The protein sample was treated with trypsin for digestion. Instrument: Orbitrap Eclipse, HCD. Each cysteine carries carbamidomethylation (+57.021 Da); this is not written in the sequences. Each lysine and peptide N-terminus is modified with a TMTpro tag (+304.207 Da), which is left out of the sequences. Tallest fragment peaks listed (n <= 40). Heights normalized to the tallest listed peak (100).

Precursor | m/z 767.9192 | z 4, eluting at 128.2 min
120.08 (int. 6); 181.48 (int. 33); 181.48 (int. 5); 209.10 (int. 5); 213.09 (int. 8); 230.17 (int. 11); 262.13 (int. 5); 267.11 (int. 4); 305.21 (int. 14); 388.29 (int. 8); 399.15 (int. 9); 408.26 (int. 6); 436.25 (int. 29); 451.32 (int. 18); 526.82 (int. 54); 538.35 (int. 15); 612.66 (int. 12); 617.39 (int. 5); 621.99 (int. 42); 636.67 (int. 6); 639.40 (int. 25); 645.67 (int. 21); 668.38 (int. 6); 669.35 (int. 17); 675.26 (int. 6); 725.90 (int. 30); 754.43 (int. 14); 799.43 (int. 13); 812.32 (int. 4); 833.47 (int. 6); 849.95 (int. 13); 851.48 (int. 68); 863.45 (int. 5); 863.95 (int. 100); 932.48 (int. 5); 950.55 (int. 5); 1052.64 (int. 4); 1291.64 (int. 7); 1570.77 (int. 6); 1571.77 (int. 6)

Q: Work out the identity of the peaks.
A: 863.95 is b10^2+; 851.48 is y5; 526.82 is b4^2+; 621.99 is b11^3+; 725.90 is b8^2+; 436.25 is b1; 639.40 is y3; 645.67 is b12^3+; 451.32 is y1; 669.35 is b13^3+; 538.35 is y2; 305.21 is cleaved tag; 754.43 is y4; 799.43 is b9^2+; 399.15 is PGED internal; 213.09 is PD internal; 120.08 is immonium F; 408.26 is a1; 833.47 is y5-18; 675.26 is PGEDFE internal; 668.38 is b7^2+; 209.10 is HA internal; 932.48 is b11^2+; 617.39 is PSK internal; 950.55 is y6; 267.11 is EH internal; 1052.64 is b4

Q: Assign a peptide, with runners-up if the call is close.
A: MPSKPGEDFEHAALVPDTSK (prob. 99%)

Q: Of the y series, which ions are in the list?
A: y1, y2, y3, y4, y5 and y6.